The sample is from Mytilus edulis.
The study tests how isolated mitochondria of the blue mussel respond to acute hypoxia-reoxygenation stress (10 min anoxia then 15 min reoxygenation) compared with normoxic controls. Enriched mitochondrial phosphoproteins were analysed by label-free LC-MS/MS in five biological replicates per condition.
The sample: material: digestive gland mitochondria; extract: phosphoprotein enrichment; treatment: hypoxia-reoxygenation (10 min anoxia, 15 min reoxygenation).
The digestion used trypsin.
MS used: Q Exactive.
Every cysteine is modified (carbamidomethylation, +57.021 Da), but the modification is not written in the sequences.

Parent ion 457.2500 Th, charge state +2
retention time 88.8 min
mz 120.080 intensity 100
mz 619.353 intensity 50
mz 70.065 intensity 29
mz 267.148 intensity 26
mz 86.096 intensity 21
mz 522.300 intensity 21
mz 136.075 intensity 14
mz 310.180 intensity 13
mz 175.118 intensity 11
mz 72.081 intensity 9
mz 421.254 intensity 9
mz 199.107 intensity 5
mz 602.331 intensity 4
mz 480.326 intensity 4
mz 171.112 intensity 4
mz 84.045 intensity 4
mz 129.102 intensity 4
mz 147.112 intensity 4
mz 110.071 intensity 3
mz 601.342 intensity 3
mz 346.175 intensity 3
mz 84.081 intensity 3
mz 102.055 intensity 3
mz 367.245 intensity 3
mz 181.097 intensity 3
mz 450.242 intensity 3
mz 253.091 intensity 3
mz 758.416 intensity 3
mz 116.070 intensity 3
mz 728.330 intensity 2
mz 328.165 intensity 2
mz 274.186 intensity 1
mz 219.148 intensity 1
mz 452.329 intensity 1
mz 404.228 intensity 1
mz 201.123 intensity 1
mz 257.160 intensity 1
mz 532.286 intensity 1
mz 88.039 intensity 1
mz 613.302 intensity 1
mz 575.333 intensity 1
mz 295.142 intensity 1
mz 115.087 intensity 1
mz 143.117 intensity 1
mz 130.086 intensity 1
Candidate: FFPTFVR (prob. 99%)
Modified residues: none
Molecular formula: C47H64N10O9
Theoretical neutral mass: 912.4858 Da
Explained intensity: 77%
Cleavages seen: 5 of 6
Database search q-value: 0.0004
From protein: Anion exchange protein (MEDL_56177, A0A8S3UE37)
Protein positions: 736-742
Organism: Mytilus edulis
Stretches of unproven order: none
Peak identities: 70.065 (Imm-P) | 72.081 (Imm-V) | 120.080 (Imm-F) | 171.112 (int PT-CO) | 175.118 (y(1)) | 181.097 (int PT-H2O) | 199.107 (int PT) | 257.160 (y(2)-NH3) | 267.148 (a(2)) | 274.186 (y(2)) | 295.142 (b(2)) | 310.180 (y(5)^2) | 328.165 (int FPT-H2O) | 346.175 (int FPT) | 404.228 (y(3)-NH3) | 421.254 (y(3)) | 522.300 (y(4)) | 601.342 (y(5)-H2O) | 602.331 (y(5)-NH3) | 619.353 (y(5))